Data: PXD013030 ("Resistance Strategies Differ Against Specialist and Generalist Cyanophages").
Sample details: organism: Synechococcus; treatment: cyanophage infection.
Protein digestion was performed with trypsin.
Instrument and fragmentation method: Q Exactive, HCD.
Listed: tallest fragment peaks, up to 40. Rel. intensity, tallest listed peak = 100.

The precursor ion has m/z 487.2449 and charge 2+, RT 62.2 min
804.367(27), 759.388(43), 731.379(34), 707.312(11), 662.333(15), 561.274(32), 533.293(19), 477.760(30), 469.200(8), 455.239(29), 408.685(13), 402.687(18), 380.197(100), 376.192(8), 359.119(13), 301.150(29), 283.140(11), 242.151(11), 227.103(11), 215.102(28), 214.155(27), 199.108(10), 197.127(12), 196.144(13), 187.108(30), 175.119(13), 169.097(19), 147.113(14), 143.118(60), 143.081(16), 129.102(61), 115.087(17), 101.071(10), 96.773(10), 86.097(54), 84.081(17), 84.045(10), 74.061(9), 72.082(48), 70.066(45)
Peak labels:
- 380.197: y(7)^2
- 129.102: y(1)-H2O
- 72.082: immonium V
- 70.066: immonium P
- 759.388: y(7)
- 187.108: a(2)
- 215.102: b(2)
- 533.293: y(5)
- 84.081: immonium K-NH3
- 662.333: y(6)
- 147.113: y(1)
- 84.045: immonium E-H2O
- 74.061: immonium T
Call: VDPETAVDK
Probability: 99%
Formula: C41H68N10O17 | Monoisotopic mass: 972.4764 Da | Intensity explained: 45% | Backbone bonds with an ion: 4 of 8 | Measured neutral mass: 972.475 Da | Stretches of unproven order: V1-D2, T5-D8